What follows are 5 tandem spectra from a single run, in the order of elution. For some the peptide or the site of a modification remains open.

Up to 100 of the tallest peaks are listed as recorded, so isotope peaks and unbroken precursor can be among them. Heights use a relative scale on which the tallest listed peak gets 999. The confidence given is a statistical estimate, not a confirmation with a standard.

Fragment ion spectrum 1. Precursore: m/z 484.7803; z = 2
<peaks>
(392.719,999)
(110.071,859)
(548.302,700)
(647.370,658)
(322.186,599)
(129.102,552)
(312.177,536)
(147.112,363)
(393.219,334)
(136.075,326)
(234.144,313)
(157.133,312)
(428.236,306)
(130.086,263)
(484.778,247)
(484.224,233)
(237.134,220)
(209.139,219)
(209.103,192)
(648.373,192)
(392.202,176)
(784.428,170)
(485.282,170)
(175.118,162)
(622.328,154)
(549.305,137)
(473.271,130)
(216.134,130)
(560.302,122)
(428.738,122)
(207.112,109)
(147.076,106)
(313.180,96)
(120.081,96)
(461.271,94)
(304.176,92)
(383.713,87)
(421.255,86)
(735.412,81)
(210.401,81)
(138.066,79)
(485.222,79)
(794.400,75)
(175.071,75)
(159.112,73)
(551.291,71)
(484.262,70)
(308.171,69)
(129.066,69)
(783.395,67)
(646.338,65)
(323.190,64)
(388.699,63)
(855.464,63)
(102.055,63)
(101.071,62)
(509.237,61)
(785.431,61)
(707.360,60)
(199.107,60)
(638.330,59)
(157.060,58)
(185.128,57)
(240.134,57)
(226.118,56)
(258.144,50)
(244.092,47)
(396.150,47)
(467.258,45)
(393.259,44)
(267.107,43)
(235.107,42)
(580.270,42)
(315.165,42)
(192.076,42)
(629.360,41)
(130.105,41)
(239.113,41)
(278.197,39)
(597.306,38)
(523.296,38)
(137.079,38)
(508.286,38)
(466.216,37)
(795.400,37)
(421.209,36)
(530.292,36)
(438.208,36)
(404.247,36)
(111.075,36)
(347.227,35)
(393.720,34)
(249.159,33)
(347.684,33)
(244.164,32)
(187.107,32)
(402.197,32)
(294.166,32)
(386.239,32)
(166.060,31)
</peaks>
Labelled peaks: 110.07: imm(H); 111.08: imm(H) M+1; 129.10: y1-18; 130.09: y1-17; 130.11: y1-18 M+1; 147.11: y1; 157.13: a2; 159.11: VS-28 internal; 185.13: b2; 187.11: VS internal; 209.10: AH internal; 209.14: HV-28 internal; 216.13: y2-18; 234.14: y2; 237.13: HV internal; 240.13: GLS-18 internal; 258.14: GLS internal; 304.18: b3-18; 308.17: AHV internal; 315.17: SGGL internal; 322.19: b3; 323.19: b3 M+1; 347.23: y3; 383.71: y8-18^2; 386.24: y4-18; 392.72: y8^2; 393.22: y8^2 M+1; 393.26: a4; 393.72: y8^2 M+2; 404.25: y4; 421.26: b4; 428.24: y9^2; 428.74: y9^2 M+1; 461.27: y5; 484.78: p^2; 485.28: p^2 M+1; 508.29: b5; 530.29: y6-18; 548.30: y6; 549.31: y6 M+1; 622.33: b7; 629.36: y7-18; 647.37: y7; 648.37: y7 M+1; 735.41: b8; 784.43: y8; 785.43: y8 M+1; 855.46: y9
Likeliest peptide: LAHVSGGLSK, 99%
Calculated monoisotopic mass: 967.5451 Da | Mass error: +1.0 ppm | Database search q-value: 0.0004 | Termini: one end was not made by the enzyme

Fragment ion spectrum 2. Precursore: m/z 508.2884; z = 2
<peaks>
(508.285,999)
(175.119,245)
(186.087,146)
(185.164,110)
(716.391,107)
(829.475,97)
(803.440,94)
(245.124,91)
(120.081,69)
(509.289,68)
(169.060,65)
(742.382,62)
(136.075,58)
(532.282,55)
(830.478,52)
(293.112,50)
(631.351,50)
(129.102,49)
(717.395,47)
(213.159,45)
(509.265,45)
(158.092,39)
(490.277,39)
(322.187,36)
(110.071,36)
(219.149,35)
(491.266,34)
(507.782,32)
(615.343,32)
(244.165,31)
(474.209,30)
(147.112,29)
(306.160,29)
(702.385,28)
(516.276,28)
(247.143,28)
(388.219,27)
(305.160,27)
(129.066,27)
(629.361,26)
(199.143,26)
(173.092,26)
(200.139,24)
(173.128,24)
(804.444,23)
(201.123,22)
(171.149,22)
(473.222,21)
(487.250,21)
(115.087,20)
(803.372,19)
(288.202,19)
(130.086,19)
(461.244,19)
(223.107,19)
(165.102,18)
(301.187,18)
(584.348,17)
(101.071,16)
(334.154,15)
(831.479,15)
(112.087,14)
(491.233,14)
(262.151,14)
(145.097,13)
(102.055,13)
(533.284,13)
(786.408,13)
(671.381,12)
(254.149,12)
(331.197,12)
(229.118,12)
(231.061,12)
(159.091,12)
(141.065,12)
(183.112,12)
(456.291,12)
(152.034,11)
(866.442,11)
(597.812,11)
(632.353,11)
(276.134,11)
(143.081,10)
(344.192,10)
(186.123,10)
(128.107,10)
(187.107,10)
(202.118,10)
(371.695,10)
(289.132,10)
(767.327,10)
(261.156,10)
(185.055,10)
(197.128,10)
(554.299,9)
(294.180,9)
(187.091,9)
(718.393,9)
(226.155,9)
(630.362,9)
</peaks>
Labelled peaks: 101.07: imm(Q); 129.10: y1-18; 130.09: y1-17; 147.11: y1; 158.09: a2; 169.06: b2-17; 186.09: b2; 187.09: b2 M+1; 226.16: y2-18; 244.17: y2; 301.19: y3; 388.22: y4; 507.78: p^2; 508.29: p^2 M+1; 516.28: y5; 629.36: y6; 630.36: y6 M+1; 716.39: y7; 717.40: y7 M+1; 718.39: y7 M+2; 829.48: y8; 830.48: y8 M+1; 831.48: y8 M+2
Likeliest peptide: GQLSIQSGPK selected as M+1, 90%
Calculated monoisotopic mass: 1013.5506 Da | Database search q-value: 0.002

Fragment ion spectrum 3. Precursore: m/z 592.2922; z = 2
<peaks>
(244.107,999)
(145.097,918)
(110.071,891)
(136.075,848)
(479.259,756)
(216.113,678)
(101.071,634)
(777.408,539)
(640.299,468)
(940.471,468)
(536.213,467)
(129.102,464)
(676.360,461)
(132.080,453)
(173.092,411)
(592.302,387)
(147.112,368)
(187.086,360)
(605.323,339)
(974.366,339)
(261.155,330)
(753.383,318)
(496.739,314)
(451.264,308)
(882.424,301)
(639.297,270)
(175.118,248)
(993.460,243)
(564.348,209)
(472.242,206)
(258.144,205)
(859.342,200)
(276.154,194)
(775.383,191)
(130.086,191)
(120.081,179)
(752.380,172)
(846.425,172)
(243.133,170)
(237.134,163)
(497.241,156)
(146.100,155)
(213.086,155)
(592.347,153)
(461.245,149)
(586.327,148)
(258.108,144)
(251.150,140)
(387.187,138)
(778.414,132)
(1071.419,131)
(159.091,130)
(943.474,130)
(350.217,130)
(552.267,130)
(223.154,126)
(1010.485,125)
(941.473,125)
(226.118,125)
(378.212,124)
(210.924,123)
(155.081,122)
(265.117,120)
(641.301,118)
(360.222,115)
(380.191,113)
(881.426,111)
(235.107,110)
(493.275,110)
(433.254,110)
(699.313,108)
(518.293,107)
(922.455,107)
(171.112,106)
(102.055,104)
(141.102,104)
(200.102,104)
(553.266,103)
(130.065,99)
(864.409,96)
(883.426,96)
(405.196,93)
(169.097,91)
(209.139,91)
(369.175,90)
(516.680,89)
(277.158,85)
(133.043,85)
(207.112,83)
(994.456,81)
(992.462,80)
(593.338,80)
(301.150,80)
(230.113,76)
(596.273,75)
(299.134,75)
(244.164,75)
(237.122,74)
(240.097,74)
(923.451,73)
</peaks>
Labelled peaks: 101.07: imm(Q); 102.06: imm(E); 120.08: imm(F); 129.10: y1-18; 130.09: y1-17; 145.10: a2; 146.10: a2 M+1; 147.11: y1; 155.08: b2-18; 173.09: b2; 258.14: y2-18; 276.15: y2; 277.16: y2 M+1; 301.15: b3; 387.19: y3-18; 405.20: y3; 552.27: y4; 553.27: y4 M+1; 639.30: y5; 640.30: y5 M+1; 641.30: y5 M+2; 752.38: y6; 753.38: y6 M+1; 881.43: y7; 882.42: y7 M+1; 883.43: y7 M+2; 992.46: y8-17; 993.46: y8-17 M+1; 994.46: y8-17 M+2
Likeliest peptide: TAQEISFEEK selected as M+2, 99%
Calculated monoisotopic mass: 1180.5612 Da | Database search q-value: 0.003

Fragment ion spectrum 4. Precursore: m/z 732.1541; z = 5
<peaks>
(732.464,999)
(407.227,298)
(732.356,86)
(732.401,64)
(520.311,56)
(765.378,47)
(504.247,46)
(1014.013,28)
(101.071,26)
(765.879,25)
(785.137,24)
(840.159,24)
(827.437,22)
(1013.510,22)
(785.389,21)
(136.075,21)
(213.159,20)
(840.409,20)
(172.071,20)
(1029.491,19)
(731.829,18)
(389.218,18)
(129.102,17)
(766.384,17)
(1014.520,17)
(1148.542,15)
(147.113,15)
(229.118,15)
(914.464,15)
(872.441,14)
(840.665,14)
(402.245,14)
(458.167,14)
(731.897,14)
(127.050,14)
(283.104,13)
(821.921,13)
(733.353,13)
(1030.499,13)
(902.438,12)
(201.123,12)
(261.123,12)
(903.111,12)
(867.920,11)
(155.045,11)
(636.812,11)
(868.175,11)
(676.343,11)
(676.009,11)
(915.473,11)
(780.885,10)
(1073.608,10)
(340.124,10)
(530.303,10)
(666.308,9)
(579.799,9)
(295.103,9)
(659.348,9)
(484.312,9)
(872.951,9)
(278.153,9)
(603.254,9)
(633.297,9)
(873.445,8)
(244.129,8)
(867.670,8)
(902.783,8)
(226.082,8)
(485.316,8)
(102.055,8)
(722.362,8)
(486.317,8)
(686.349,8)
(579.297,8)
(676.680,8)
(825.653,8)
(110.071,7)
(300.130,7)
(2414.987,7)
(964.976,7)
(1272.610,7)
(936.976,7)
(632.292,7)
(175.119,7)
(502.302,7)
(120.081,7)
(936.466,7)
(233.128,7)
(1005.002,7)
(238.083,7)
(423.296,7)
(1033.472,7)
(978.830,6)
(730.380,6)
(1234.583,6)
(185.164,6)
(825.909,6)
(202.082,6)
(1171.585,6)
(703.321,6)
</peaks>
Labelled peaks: 101.07: imm(Q); 102.06: imm(E); 110.07: imm(H); 120.08: imm(F); 136.08: imm(Y); 155.05: b2-17; 172.07: b2; 175.12: y1; 283.10: b3-17; 300.13: b3; 340.12: b4-17; 402.25: y4; 530.30: y5; 579.30: y11^2; 579.80: y11^2 M+1; 636.81: y12^2; 659.35: y6; 676.01: y20^3; 676.34: y20^3 M+1; 676.68: y20^3 M+2; 686.35: y13^2; 730.38: y7; 765.38: y15^2; 765.88: y15^2 M+1; 766.38: y15^2 M+2; 821.92: y16^2; 827.44: y8; 872.44: y17^2; 902.44: y26^3; 914.46: y9; 915.47: y9 M+1; 936.47: y18^2; 964.98: y19^2; 1005.00: y20-17^2; 1013.51: y20^2; 1014.01: y20^2 M+1; 1014.52: y20^2 M+2; 1029.49: y10; 1030.50: y10 M+1; 1272.61: y12
Likeliest peptide: GNQGYGFNLHGDKNQPGQTISAVDKDSPAEQGGLR selected as M+1, 50%; else GNQGYGFNLHGDKN(deam)QPGQTISAVDKDSPAEQGGLR, 25%; else GNQGYGFN(deam)LHGDKNQPGQTISAVDKDSPAEQGGLR, 20%; else GNQGYGFNLHGDKNQ(deam)PGQTISAVDKDSPAEQGGLR, 5%
A deamidated peptide is hard to tell from a heavier isotope of the unmodified one.

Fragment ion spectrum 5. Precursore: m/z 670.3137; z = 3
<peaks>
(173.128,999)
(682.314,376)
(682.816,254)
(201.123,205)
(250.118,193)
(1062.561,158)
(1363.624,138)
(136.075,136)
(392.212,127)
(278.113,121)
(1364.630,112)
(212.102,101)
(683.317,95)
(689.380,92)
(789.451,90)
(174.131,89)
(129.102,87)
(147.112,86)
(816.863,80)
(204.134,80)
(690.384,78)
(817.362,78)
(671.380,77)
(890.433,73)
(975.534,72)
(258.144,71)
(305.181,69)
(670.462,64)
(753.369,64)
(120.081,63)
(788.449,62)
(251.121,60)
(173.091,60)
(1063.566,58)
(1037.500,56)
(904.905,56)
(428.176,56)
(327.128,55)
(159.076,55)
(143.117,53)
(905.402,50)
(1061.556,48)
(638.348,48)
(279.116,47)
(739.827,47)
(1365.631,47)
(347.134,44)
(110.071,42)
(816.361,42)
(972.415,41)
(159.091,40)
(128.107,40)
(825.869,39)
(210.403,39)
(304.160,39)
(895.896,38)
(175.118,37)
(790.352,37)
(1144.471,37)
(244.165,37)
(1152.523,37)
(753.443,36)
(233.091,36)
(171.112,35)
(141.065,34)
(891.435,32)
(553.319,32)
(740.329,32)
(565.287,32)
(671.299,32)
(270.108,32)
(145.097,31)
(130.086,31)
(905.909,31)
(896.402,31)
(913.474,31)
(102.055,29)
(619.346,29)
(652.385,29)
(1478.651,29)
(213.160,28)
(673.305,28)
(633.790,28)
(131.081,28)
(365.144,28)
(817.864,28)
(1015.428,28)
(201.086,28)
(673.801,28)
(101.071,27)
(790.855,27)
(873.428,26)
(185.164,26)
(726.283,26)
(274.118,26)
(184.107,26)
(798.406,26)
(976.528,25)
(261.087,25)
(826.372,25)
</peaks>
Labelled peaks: 110.07: imm(H); 120.08: imm(F); 129.10: y1-18; 130.09: y1-17; 131.08: GT-28 internal; 141.07: GT-18 internal; 143.12: IG-28 internal; 145.10: TA-28 internal; 147.11: y1; 159.08: GT internal; 171.11: IG internal; 173.09: TA internal; 173.13: a2; 174.13: a2 M+1; 184.11: PN-28 internal; 201.12: b2; 204.13: y2; 212.10: PN internal; 258.14: b3; 305.18: y3; 327.13: DPN internal; 392.21: y4; 428.18: TDPN internal; 633.79: y11^2; 638.35: y6; 673.31: y12-18^2; 673.80: y12-18^2 M+1; 682.31: y12^2; 682.82: y12^2 M+1; 683.32: y12^2 M+2; 726.28: PNDFHD internal; 739.83: y13^2; 740.33: y13^2 M+1; 753.37: y7; 790.35: y14^2; 790.86: y14^2 M+1; 816.86: y15-18^2; 817.36: y15-18^2 M+1; 817.86: y15-18^2 M+2; 825.87: y15^2; 826.37: y15^2 M+1; 890.43: y8; 891.44: y8 M+1; 895.90: y17-18^2; 896.40: y17-18^2 M+1; 904.91: y17^2; 905.40: y17^2 M+1; 905.91: y17^2 M+2; 972.42: b10; 1037.50: y9; 1152.52: y10; 1363.62: y12; 1364.63: y12 M+1; 1365.63: y12 M+2; 1478.65: y13
Likeliest peptide: SIGTATDPNDFHDFVSTGK, 99%
Calculated monoisotopic mass: 2007.9174 Da | Mass error: +0.9 ppm | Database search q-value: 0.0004 | Termini: one end was not made by the enzyme

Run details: Taxonomy: Actinia fragacea. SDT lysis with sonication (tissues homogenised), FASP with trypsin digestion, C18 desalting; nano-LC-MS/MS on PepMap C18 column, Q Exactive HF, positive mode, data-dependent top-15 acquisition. The sample: material: nematocysts; extract: SDT buffer protein extract, trypsin digest. Peptides were generated by digestion with trypsin. Acquisition instrument: Q Exactive HF.